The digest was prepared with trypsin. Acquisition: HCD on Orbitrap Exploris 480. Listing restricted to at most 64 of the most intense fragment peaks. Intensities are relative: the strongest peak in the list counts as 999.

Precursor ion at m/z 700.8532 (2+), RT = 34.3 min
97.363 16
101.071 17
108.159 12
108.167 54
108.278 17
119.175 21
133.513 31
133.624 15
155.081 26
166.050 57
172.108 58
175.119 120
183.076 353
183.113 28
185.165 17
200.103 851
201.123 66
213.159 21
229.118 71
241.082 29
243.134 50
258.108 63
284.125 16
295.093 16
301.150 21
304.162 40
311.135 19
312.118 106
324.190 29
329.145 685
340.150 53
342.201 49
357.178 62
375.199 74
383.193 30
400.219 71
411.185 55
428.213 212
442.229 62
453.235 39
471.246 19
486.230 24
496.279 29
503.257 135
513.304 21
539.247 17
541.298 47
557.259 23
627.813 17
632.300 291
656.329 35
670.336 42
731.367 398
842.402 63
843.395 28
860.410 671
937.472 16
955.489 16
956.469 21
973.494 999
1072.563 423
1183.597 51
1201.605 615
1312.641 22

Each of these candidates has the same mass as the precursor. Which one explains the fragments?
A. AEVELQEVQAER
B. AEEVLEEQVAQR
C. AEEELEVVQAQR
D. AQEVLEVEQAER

The peptide is AQEVLEVEQAER (D). The number of matched b and y ions is 6 for A, 1 for B, 1 for C and 15 for D.

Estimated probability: 0.99
Peaks accounted for: 973.494 = y8, 200.103 = b2, 329.145 = b3, 860.410 = y7, 1201.605 = y10, 1072.563 = y9, 731.367 = y6, 183.076 = b2-NH3, 632.300 = y5, 428.213 = b4, 503.257 = y4, 175.119 = y1, 312.118 = b3-NH3, 375.199 = y3, 400.219 = a4, 229.118 = int EV, 201.123 = int EV-CO, 842.402 = y7-H2O, 258.108 = int QE, 357.178 = int QEV, 172.108 = a2, 411.185 = b4-NH3, 1183.597 = y10-H2O, 243.134 = int LE, 342.201 = int EVL, 541.298 = b5, 670.336 = b6, 304.162 = y2, 656.329 = y11-H2O 2+, 324.190 = int EVL-H2O, 486.230 = y4-NH3, 1312.641 = y11-NH3, 213.159 = int VL, 513.304 = a5, 301.150 = a3, 956.469 = y8-NH3, 471.246 = int EVLE, 311.135 = b3-H2O, 101.071 = imm Q, 185.165 = int VL-CO, 955.489 = y8-H2O